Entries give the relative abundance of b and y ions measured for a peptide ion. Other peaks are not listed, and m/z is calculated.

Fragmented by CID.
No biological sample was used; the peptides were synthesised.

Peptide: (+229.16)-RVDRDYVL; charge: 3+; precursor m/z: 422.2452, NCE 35
132.102	67	y1
193.639	33	b1^2
300.687	300	b3^2
378.738	999	b4^2
386.271	100	b1
394.234	300	y3
436.251	266	b5^2
509.261	566	y4
517.783	200	b6^2
567.317	366	b7^2
600.367	67	b3
665.362	67	y5

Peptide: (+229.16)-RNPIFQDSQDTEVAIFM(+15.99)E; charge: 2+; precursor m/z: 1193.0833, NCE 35
386.271	21	b1
442.164	73	y3
500.314	42	b2
555.248	21	y4
597.367	10	b3
626.285	42	y5
658.351	21	b9^2
710.451	83	b4
715.865	281	b10^2
725.354	31	y6
766.389	31	b11^2
830.910	291	b12^2
857.519	83	b5
880.444	406	b13^2
915.963	999	b14^2
955.444	52	y8
972.505	791	b15^2
985.578	83	b6
1046.039	562	b16^2
1070.471	42	y9
1100.605	603	b7
1119.557	208	b17^2
1285.562	42	y11
1315.696	52	b9
1430.723	416	b10
1531.770	21	b11
1660.813	83	b12
1759.881	135	b13
1830.918	83	b14
1944.002	94	b15

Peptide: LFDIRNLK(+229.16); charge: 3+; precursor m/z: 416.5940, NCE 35
261.160	90	b2
376.276	50	y1
380.211	20	b6^2
436.753	130	b7^2
494.311	999	y6^2
567.845	200	y7^2

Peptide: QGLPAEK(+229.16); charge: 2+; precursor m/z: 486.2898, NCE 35
186.087	40	b2
299.171	599	b3
337.208	619	y4^2
376.276	300	y1
393.750	110	y5^2
396.224	50	b4
422.260	70	y6^2
467.261	90	b5
505.318	270	y2
576.355	60	y3
596.304	60	b6
673.408	999	y4

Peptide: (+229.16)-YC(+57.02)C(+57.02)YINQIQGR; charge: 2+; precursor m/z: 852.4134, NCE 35
301.174	10	y5^2
360.199	120	y3
393.234	470	b1
414.738	10	y7^2
473.283	170	y4
496.270	20	y8^2
553.264	300	b2
601.342	160	y5
713.295	509	b3
715.385	629	y6
828.469	440	y7
876.358	879	b4
989.442	969	b5
991.532	390	y8
1103.485	460	b6
1151.563	480	y9
1231.544	759	b7
1311.593	999	y10
1344.628	480	b8
1472.686	170	b9
1529.708	160	b10